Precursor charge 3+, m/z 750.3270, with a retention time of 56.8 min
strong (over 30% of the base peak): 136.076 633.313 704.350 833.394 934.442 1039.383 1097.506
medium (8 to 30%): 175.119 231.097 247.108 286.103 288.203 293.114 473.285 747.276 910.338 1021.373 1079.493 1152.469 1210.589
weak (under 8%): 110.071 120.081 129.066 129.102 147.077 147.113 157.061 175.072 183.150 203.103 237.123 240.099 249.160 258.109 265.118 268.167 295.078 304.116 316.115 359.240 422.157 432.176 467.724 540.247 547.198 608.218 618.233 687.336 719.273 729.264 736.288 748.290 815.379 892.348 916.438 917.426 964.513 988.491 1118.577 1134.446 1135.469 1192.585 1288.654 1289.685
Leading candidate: SSEQDAEYEIYTEAC[+57.0215]NALR - 99%
Chemical formula: C93H141N25O38S | Error: +0.1 ppm | Intensity explained: 87% | Bond coverage: 17 of 18 | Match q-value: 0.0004 | Measured neutral mass: 2247.959 Da | Cleavage: one end was not made by the enzyme | Stretches of unproven order: none
Marked peaks: y1 at 175.119 | y2 at 288.203 | y3 at 359.240 | y4 at 473.285 | y5 at 633.313 | y6 at 704.350 | y7 at 833.394 | y8 at 934.442 | y8 2+ at 467.724 | y9 at 1097.506 | y10 at 1210.589 | b2 at 175.072 | b3 at 304.116 | b4 at 432.176 | b5 at 547.198 | b6 at 618.233 | b7 at 747.276 | b8 at 910.338 | b9 at 1039.383 | b10 at 1152.469 | y7-H2O at 815.379 | y8-H2O at 916.438 | y9-H2O at 1079.493 | y9-H2O 2+ at 540.247 | y10-H2O at 1192.585 | b2-H2O at 157.061 | b3-H2O at 286.103 | b7-H2O at 729.264 | b9-H2O at 1021.373 | a2 at 147.077 | internal TE-CO at 203.103 | internal TE at 231.097 | internal YT-CO at 237.123 | internal EQ-H2O at 240.099 | internal YT-H2O at 247.108 | internal EQ at 258.109 | internal YT at 265.118 | internal EY at 293.114 | internal DAE at 316.115 | internal EYE at 422.157 | Y immonium at 136.076

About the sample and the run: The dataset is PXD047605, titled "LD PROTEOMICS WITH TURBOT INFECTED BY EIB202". Sample species: Scophthalmus maximus. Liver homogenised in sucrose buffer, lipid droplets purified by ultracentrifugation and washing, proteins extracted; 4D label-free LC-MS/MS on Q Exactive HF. Sample conditions: material: liver lipid droplets; time: 48 hours post-injection; treatment: PBS injection (control). The digestion used trypsin. The instrument was Q Exactive HF, and the fragmentation method was HCD.